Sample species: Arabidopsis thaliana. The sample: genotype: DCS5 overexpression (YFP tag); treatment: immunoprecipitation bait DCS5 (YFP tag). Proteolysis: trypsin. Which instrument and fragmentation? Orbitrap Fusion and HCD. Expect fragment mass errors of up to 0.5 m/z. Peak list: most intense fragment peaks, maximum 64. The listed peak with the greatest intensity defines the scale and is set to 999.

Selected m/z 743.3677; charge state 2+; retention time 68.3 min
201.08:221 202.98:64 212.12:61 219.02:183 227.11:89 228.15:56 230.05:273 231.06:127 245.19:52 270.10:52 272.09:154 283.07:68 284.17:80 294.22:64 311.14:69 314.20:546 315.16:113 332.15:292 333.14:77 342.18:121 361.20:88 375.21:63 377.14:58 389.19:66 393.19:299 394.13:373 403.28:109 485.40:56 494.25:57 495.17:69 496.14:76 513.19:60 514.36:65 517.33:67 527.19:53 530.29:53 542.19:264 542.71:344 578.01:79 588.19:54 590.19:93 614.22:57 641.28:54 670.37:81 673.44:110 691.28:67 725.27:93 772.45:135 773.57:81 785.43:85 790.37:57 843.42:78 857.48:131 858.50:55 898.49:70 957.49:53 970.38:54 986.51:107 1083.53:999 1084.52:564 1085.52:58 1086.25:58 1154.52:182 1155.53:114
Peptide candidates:
  MSLAPEDTFTVFK (0.99)
Elemental formula: C68H104N14O21S
Intensity explained: 51%
Bonds covered: 9 of 12
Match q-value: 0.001
Residues whose order the peaks leave open: M1-S2, D7-T8, F12-K13
Annotation: 294.22: y2, 393.19: y3, 494.25: y4, 641.28: y5, 857.48: y7, 986.51: y8, 1083.53: y9, 542.71: y9^2, 1154.52: y10, 219.02: b2, 332.15: b3, 403.28: b4, 201.08: b2-18, 314.20: b3-18, 858.50: y7 isotope, 1084.52: y9 isotope, 1155.53: y10 isotope